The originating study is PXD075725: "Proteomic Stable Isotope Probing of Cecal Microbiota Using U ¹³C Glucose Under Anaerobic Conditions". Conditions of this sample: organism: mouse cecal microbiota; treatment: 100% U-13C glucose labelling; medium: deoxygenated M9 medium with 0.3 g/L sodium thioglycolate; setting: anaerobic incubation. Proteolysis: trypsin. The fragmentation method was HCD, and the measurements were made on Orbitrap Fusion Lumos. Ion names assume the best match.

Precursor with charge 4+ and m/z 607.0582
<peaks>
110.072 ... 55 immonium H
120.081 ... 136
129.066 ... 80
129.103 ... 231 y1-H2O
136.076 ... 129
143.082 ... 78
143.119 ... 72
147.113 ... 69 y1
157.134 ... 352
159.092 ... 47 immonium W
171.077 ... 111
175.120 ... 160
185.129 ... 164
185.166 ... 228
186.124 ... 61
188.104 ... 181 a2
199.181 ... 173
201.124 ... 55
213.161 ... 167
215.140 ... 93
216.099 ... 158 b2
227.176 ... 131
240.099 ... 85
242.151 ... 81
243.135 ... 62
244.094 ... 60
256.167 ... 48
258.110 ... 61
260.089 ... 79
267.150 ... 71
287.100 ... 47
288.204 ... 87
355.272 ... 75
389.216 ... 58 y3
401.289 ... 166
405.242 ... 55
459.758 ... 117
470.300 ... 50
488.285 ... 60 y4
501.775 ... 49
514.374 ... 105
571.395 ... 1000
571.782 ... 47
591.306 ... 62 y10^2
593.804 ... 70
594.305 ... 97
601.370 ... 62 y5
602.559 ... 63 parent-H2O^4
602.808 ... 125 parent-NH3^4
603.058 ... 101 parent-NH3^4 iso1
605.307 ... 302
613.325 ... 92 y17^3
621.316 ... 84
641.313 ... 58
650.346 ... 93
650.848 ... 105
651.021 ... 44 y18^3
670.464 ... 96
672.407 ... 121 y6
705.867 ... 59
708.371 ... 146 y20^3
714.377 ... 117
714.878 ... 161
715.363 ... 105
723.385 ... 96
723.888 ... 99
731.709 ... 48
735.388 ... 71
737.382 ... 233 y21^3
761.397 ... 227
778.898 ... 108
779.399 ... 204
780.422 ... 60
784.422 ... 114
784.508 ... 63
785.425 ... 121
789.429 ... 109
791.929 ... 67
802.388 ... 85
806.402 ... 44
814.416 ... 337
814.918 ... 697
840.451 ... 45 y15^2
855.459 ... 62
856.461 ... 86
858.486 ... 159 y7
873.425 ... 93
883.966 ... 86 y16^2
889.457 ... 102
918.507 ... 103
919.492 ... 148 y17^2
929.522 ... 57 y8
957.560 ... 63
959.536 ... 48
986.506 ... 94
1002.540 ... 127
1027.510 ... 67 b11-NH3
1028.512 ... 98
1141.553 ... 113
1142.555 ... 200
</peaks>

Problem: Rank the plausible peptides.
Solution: {"NTSGDIASGIKAEDHAWAIVNQK": "very high"}